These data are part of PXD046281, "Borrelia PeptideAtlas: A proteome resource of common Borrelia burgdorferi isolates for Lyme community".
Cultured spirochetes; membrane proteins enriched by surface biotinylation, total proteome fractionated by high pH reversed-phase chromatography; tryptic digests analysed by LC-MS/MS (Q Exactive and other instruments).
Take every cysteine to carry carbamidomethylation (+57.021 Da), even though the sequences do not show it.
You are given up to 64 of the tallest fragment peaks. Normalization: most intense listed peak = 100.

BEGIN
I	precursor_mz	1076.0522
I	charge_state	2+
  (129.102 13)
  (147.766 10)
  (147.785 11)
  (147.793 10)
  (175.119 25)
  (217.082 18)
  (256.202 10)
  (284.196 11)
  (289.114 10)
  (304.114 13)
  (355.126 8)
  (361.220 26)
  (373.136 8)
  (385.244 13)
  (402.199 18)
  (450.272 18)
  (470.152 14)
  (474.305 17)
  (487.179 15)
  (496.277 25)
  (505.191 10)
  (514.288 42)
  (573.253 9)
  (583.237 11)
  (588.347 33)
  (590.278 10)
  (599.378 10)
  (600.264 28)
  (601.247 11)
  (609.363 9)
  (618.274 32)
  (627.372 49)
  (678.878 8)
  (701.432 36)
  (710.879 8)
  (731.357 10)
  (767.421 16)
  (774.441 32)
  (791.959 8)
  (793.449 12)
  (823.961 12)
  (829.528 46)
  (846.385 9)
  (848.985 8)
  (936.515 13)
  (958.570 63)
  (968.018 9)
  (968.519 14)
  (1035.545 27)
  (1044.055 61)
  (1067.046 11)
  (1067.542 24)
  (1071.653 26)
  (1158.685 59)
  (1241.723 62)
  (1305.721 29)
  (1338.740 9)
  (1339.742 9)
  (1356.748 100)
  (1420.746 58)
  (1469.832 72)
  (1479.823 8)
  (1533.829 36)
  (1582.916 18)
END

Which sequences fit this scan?
SESSNLLDM(ox)SIEKLNLSVR (prob. 99%)

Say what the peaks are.
175.119: y1; 217.082: b2; 289.114: int(SSN); 304.114: b3; 361.220: y3; 373.136: b4-H2O; 402.199: int(SSNL); 474.305: y4; 487.179: b5-H2O; 505.191: b5; 588.347: y5; 590.278: a6; 600.264: b6-H2O; 601.247: b6-NH3; 618.274: b6; 678.878: y12-CH4SO(2+); 701.432: y6; 710.879: y12(2+); 731.357: b7; 767.421: y13(2+); 791.959: y14-CH4SO(2+); 823.961: y14(2+); 829.528: y7; 846.385: b8; 958.570: y8; 968.018: y17(2+); 968.519: y17(2+) M+1; 1044.055: prec-CH4SO(2+); 1067.046: prec-H2O(2+); 1067.542: prec-NH3(2+); 1071.653: y9; 1158.685: y10; 1241.723: y11-CH4SO; 1305.721: y11; 1356.748: y12-CH4SO; 1420.746: y12; 1469.832: y13-CH4SO; 1533.829: y13; 1582.916: y14-CH4SO

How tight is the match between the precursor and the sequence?
Theoretical m/z 1076.0517; mass error +0.4 ppm.

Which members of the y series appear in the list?
y1, y3, y4, y5, y6, y7, y8, y9, y10, y11, y12, y13, y14 and y17.

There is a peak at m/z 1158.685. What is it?
What appears at m/z 1158.685 is y10, namely the last 10 residues (SIEKLNLSVR), charge 1+.